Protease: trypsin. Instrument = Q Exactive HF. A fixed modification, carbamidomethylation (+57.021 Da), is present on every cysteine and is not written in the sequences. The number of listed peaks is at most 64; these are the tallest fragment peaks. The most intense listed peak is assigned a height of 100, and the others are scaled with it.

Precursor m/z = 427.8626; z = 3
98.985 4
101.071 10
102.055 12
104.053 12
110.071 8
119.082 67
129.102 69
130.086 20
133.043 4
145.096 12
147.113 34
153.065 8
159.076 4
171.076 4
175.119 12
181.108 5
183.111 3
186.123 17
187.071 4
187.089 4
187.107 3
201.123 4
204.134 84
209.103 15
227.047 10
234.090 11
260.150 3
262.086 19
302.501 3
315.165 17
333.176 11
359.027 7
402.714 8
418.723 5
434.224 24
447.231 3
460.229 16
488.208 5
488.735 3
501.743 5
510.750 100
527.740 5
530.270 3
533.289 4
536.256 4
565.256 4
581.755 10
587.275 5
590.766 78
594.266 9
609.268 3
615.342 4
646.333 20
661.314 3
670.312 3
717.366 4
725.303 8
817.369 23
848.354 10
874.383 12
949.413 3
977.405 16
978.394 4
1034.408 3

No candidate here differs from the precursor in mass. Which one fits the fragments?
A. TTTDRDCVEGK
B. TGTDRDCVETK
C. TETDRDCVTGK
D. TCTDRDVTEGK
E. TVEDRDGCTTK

TCTDRDVTEGK, option D.

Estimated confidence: 99%
Explained peaks:
y9 2+	510.750
y2	204.134
y10 2+	590.766
y1-H2O	129.102
y1	147.113
y4	434.224
y1-NH3	130.086
b2	262.086
y2-H2O	186.123
y3-H2O	315.165
y8 2+	460.229
y4-NH3 2+	209.103
imm E	102.055
y3	333.176
a2	234.090
y10-H2O 2+	581.755
b7	848.354
y7 2+	402.714
internal TDRD	488.208
y9-H2O 2+	501.743
imm C(cam)	133.043
y5	533.289
internal EG	187.071
internal VT	201.123
internal EG-CO	159.076
internal VT-H2O	183.111
y2-NH3	187.107